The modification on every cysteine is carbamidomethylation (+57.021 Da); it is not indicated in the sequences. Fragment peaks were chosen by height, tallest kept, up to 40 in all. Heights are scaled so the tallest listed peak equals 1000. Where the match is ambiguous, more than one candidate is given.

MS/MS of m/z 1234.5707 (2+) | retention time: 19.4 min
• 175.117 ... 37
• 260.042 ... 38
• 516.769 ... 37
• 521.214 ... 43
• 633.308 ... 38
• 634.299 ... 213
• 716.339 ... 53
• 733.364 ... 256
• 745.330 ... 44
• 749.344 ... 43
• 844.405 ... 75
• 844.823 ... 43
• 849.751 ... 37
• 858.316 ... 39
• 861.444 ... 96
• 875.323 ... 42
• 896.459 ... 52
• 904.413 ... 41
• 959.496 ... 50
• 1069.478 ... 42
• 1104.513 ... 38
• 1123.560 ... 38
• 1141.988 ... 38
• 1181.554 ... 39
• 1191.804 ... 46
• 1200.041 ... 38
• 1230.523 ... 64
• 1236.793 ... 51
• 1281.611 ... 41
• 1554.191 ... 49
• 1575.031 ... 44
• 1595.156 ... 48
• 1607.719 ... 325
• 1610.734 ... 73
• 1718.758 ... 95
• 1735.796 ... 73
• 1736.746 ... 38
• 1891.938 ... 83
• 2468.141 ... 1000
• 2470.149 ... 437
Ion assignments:
parent: 2468.141
y16: 1607.719
b6: 733.364
b5: 634.299
b7: 861.444
y17-NH3: 1718.758
b7-NH3: 844.405
y17: 1735.796
b6-NH3: 716.339
b4: 521.214
y13: 1281.611
y10: 904.413
y1: 175.117
ID: NFMQLVQPDNTIYGGETAAN[Deamidated]GAR
Posterior probability: 75%
Close rivals: none of these (25%)

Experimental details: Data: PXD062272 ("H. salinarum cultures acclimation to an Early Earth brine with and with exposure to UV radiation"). The sample was prepared from Halobacterium salinarum NRC-1. Experimental condition: strain: NRC-1; material: cell envelope extract; extract: cell envelope proteins, tryptic digest. Protease used: trypsin. Source instrument: maXis.